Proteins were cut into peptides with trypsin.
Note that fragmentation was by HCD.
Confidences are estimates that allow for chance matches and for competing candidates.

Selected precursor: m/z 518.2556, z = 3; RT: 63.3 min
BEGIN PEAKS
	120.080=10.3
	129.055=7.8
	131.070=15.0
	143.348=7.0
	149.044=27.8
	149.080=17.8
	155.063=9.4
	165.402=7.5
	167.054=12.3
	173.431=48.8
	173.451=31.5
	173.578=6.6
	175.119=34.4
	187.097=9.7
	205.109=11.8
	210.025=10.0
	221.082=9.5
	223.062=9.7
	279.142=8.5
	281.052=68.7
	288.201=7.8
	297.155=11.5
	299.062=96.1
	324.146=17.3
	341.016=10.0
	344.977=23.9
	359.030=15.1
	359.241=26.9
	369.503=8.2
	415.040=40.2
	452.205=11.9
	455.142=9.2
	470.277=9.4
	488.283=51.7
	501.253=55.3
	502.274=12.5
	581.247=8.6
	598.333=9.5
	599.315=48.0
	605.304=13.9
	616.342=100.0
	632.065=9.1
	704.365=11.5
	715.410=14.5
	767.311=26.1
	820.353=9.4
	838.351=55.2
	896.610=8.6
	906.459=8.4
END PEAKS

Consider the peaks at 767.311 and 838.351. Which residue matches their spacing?
Delta = 71.040; match: alanine (A) (residue mass 71.037).

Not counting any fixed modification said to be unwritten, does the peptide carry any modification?
No, none.

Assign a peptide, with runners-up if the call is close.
{"WHQEEGAVQEALR": "99%"}

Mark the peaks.
m/z 175.119: y1
m/z 288.201: y2
m/z 324.146: b2
m/z 359.241: y3
m/z 452.205: b3
m/z 470.277: y4-H2O
m/z 488.283: y4
m/z 581.247: b4
m/z 598.333: y5-H2O
m/z 599.315: y5-NH3
m/z 616.342: y5
m/z 715.410: y6
m/z 767.311: b6
m/z 838.351: b7

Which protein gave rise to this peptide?
Testis-specific serine kinase substrate (Tsks, O54887), residues 334 to 346.